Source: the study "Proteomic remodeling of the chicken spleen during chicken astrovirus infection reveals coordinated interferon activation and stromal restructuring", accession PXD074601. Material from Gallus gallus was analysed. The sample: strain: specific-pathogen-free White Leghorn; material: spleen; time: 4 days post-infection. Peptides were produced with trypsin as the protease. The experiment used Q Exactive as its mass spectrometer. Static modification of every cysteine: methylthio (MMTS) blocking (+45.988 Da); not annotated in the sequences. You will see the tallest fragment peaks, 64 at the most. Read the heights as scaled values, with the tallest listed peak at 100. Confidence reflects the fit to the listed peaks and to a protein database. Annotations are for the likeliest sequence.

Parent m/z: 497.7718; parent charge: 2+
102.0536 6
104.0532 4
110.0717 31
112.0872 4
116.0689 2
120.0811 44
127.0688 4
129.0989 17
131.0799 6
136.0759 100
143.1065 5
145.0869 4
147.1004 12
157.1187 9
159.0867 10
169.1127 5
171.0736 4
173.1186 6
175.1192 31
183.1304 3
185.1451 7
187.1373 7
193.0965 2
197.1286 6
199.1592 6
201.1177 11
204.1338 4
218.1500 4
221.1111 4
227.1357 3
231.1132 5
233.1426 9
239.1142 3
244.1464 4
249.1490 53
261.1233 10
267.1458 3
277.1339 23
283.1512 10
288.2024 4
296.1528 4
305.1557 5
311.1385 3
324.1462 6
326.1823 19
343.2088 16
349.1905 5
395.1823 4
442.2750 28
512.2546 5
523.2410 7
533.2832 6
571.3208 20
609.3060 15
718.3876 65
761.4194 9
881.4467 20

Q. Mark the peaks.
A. 175.1192 (y1), 343.2088 (y3), 442.2750 (y4), 571.3208 (y5), 718.3876 (y6), 881.4467 (y7), 326.1823 (y3-NH3), 197.1286 (int. VP), 311.1385 (int. YF), 102.0536 (immonium E), 112.0872 (immonium R-NH3), 120.0811 (immonium F), 136.0759 (immonium Y)

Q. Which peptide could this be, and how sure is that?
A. IYFEVPAR
P(correct): 99%
Lower-ranked matches: n/a